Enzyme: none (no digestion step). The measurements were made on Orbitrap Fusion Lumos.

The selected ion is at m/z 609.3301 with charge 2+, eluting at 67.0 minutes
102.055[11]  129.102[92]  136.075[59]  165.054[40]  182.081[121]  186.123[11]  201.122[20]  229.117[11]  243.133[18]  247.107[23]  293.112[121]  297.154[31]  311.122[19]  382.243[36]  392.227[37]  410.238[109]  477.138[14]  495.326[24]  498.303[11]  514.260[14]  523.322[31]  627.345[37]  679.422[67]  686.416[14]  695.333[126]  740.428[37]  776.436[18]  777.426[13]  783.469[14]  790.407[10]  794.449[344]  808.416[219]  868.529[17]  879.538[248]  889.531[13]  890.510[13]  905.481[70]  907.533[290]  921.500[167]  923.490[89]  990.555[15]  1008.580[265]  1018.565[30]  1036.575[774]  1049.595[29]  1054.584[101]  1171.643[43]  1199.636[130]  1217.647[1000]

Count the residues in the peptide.
It has 10 residues.

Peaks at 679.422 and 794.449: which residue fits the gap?
It works out to 115.027, which fits aspartate (D) (residue mass 115.027).

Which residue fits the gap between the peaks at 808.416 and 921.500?
Observed 113.084, residue mass 113.084, matched to leucine or isoleucine (L/I).

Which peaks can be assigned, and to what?
mz,ion
182.081,y(1) +Y
311.122,y(2) +E
695.333,y(5) +RDL
808.416,y(6) +L
921.500,y(7) +L
1049.595,y(8) +K
297.154,b(3) +[Gln->pyro-Glu]-QGK
410.238,b(4) +L
523.322,b(5) +L
679.422,b(6) +R
794.449,b(7) +D
907.533,b(8) +L
1036.575,b(9) +E
293.112,y(2)-H2O
790.407,y(6)-H2O
392.227,b(4)-H2O
776.436,b(7)-H2O
777.426,b(7)-NH3
890.510,b(8)-NH3
1018.565,b(9)-H2O
382.243,a(4)
495.326,a(5)
879.538,a(8)
1008.580,a(9)
1217.647,precursor
186.123,internal-GK
201.122,internal-DL-CO
229.117,internal-DL
243.133,internal-LE
498.303,internal-LLRD
514.260,internal-RDLE
102.055,E immonium
136.075,Y immonium

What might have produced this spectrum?
[Gln->pyro-Glu]-QGKLLRDLEY
Match confidence: very strong, 99%